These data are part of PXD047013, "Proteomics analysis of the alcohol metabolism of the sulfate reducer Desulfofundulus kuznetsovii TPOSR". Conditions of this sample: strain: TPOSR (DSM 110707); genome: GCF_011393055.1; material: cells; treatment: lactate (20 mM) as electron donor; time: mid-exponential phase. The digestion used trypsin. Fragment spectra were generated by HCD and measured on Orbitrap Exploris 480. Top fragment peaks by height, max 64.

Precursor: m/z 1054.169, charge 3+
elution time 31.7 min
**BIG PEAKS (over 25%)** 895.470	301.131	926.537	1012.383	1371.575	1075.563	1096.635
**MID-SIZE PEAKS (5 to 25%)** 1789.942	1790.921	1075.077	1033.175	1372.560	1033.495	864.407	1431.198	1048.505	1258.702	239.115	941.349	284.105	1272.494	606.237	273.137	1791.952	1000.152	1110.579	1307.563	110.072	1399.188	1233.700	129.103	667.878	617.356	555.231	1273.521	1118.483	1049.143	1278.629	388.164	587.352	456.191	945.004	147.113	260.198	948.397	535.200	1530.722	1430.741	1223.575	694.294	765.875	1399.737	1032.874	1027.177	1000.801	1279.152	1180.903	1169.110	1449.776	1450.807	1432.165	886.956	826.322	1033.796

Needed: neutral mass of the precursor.
Take the m/z, subtract 1.00728, multiply what remains by 3, and you get 3159.485 Da.

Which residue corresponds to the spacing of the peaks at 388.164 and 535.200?
Gap: 147.036 | Match: methionine (M) with oxidation | Residue mass: 147.035

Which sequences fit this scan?
YHSM[Oxidation]AGYDAPYVPGWDTHGLPIEQQAIK
Assignment confidence: near certain, 99%
Runners-up: n/a

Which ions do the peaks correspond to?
{"y1": 147.113, "y2": 260.198, "y5": 587.352, "y8": 926.537, "y10": 1096.635, "y11": 1233.700, "y11++": 617.356, "y12++": 667.878, "y13": 1449.776, "y16": 1789.942, "y16++": 895.470, "y17++": 945.004, "y20++": 1110.579, "b2": 301.131, "b3": 388.164, "b4": 535.200, "b5": 606.237, "b7": 826.322, "b8": 941.349, "b9": 1012.383, "b11": 1272.494, "b12": 1371.575, "y1-H2O": 129.103, "y16-NH3++": 886.956, "a2": 273.137, "int(TH)": 239.115, "int(PGWD)": 456.191, "int(PGWDTH)": 694.294, "imm. H": 110.072}

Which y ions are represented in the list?
y1, y2, y5, y8, y10, y11, y12, y13, y16, y17 and y20.

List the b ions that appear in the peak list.
b2, b3, b4, b5, b7, b8, b9, b11 and b12.

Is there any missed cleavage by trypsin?
None.